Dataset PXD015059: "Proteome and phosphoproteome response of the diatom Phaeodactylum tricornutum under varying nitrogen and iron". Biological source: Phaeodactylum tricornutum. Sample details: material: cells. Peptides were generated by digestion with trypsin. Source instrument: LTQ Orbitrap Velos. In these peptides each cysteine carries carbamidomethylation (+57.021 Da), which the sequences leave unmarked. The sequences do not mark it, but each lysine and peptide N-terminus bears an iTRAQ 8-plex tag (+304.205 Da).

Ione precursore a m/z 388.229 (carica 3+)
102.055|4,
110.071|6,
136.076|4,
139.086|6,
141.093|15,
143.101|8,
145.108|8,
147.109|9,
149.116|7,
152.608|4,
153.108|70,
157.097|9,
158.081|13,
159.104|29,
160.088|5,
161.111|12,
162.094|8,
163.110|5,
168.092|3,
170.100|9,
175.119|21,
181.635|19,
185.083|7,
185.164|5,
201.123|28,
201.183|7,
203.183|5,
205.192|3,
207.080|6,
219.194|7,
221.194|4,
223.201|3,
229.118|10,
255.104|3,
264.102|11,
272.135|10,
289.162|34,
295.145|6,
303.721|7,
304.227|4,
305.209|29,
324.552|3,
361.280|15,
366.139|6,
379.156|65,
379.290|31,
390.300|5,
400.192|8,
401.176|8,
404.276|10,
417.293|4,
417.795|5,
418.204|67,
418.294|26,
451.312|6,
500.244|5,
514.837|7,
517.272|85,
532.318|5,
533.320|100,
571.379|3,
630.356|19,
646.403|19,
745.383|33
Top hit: IDIVENR (almost certain)
Mods: only the fixed ones | Molecular formula: C43[13C]7H87N14[15N]O16 | Calculated monoisotopic mass: 1161.6660 Da | Backbone bonds with an ion: 6 of 6 | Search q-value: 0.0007 | Neutral mass: 1161.665 Da | Stretches of unproven order: none
Peaks accounted for: y1 175.119; y2 289.162; y3 418.204; y4 517.272; y5 630.356; y6 745.383; b1 418.294; b2 533.320; b3 646.403; y2-NH3 272.135; y3-H2O 400.192; y3-NH3 401.176; y4-NH3 500.244; a1 390.300; DI-CO internal 201.123; DI internal 229.118; E immonium 102.055